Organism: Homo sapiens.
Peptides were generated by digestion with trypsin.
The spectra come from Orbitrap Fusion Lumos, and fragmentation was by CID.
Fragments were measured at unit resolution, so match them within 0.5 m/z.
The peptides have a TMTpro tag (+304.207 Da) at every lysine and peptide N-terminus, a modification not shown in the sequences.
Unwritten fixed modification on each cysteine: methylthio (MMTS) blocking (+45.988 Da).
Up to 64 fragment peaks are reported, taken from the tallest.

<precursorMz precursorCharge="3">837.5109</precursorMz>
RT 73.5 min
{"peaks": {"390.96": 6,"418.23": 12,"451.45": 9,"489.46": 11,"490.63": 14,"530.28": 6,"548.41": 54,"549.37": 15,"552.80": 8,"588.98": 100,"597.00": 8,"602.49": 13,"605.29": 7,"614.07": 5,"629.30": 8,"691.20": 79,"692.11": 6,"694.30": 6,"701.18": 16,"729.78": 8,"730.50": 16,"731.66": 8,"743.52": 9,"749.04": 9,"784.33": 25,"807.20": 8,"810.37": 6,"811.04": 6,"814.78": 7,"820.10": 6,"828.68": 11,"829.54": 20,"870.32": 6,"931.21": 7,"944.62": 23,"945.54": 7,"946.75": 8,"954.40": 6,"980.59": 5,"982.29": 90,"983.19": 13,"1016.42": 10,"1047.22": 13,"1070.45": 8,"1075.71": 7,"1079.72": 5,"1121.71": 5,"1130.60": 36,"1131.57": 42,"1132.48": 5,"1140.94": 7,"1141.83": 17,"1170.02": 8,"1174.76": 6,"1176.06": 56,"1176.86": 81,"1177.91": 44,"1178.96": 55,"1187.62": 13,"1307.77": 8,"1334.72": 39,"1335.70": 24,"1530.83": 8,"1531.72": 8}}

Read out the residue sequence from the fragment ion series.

The precursor has m/z 837.5109 and charge 3+, which gives a neutral mass of 2509.511 Da.

The y series goes from the C-terminus, and its starting value is water plus a proton (19.018):
y1 451.45: +432.43 = K(+304.21)
y2 548.41: +96.96 = P
y3 980.59: +432.18 = K(+304.21)
y4 1079.72: +99.13 = V
y5 1176.86: +97.14 = P
Gap from the last y ion to MH+: 1333.66 = an unread stretch

For the b series, read from the N-terminus and start from a proton (1.007):
b1 418.23: +417.22 = L/I with the terminal +304.21
b2 489.46: +71.23 = A
b3 602.49: +113.03 = L/I
b4 730.50: +128.01 = Q
b5 829.54: +99.04 = V
b6 944.62: +115.08 = D
b(n) 1130.60: +185.98 = possibly W, or A + D, or E + G, or S + V
b(n) 1187.62: +57.02 = G
b(n) 1334.72: +147.10 = F
b(n) 1530.83: +196.11 = possibly P + V
Going from the last b ion to the whole peptide (MH+ minus water): 961.68 = an unread stretch

What the steps support is LALQVD<185.98>GFPVKPK; they leave the rest open. L is written for L/I.

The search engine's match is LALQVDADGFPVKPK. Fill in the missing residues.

- AD: calculated 186.064, observed 185.98
Peptide mass: 2509.509 Da (calculated).

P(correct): 99%
Marked peaks: 418.23 = b1+; 451.45 = y1+; 489.46 = b2+; 530.28 = y2-H2O+; 548.41 = y2+; 549.37 = y2+ M+1; 588.98 = y5++; 602.49 = b3+; 691.20 = y7++; 730.50 = b4+; 731.66 = b4+ M+1; 784.33 = y9++; 829.54 = b5+; 944.62 = b6+; 945.54 = b6+ M+1; 980.59 = y3+; 982.29 = b13++; 1047.22 = y14++; 1079.72 = y4+; 1130.60 = b8+; 1176.86 = y5+; 1177.91 = y5+ M+1; 1187.62 = b9+; 1334.72 = b10+; 1335.70 = b10+ M+1; 1530.83 = b12+; 1531.72 = b12+ M+1